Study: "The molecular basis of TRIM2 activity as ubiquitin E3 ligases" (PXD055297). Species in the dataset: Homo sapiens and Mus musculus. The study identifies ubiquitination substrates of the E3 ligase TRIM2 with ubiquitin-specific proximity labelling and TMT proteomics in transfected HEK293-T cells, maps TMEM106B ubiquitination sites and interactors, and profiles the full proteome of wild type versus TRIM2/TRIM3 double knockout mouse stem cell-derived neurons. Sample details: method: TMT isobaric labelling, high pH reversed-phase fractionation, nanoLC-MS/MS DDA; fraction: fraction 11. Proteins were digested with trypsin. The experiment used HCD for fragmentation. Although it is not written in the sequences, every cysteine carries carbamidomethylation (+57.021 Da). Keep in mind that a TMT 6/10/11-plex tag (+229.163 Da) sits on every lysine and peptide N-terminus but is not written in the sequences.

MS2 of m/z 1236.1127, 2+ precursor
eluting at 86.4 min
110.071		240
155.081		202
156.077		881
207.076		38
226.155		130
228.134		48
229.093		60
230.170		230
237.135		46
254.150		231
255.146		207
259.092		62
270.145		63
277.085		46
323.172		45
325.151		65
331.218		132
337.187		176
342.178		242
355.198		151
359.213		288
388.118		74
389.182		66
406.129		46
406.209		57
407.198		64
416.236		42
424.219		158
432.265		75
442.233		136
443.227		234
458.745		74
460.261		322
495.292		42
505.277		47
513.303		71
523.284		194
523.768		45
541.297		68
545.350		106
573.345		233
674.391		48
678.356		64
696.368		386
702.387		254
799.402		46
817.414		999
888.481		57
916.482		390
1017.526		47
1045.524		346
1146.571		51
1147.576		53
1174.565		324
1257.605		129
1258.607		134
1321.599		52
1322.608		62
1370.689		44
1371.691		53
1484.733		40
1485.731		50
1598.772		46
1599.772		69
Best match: ETIEDVEEM[+15.9949]LNNLPGVTSVH, almost certain, 99%
PTMs: oxidation on M9 | Monoisotopic mass: 2470.2100 Da | Precursor neutral mass: 2470.211 Da | Order not shown by the fragments: L10-L13, P14-V16
Fragment ions:
110.071		240 = immonium H
155.081		202 = int PG
156.077		881 = y1
207.076		38 = none
226.155		130 = none
228.134		48 = int LN
229.093		60 = int NN
230.170		230 = intact tag
237.135		46 = y2-18
254.150		231 = int PGV
255.146		207 = y2
259.092		62 = int EE
270.145		63 = none
277.085		46 = int EM[+15.9949]
323.172		45 = none
325.151		65 = none
331.218		132 = a1
337.187		176 = none
342.178		242 = y3
355.198		151 = int PGVT
359.213		288 = b1
388.118		74 = int EEM[+15.9949]-18
389.182		66 = none
406.129		46 = int EEM[+15.9949]
406.209		57 = none
407.198		64 = none
416.236		42 = none
424.219		158 = none
432.265		75 = a2
442.233		136 = int PGVTS
443.227		234 = y4
458.745		74 = none
460.261		322 = b2
495.292		42 = none
505.277		47 = none
513.303		71 = none
523.284		194 = none
523.768		45 = none
541.297		68 = int PGVTSV
545.350		106 = a3
573.345		233 = b3
674.391		48 = a4
678.356		64 = y7-18
696.368		386 = y7
702.387		254 = b4
799.402		46 = b5-18
817.414		999 = b5
888.481		57 = none
916.482		390 = b6
1017.526		47 = a7
1045.524		346 = b7
1146.571		51 = a8
1147.576		53 = a8 13C
1174.565		324 = b8
1257.605		129 = b9-64
1258.607		134 = b9-64 13C
1321.599		52 = b9
1322.608		62 = b9 13C
1370.689		44 = b10-64
1371.691		53 = b10-64 13C
1484.733		40 = b11-64
1485.731		50 = b11-64 13C
1598.772		46 = b12-64
1599.772		69 = b12-64 13C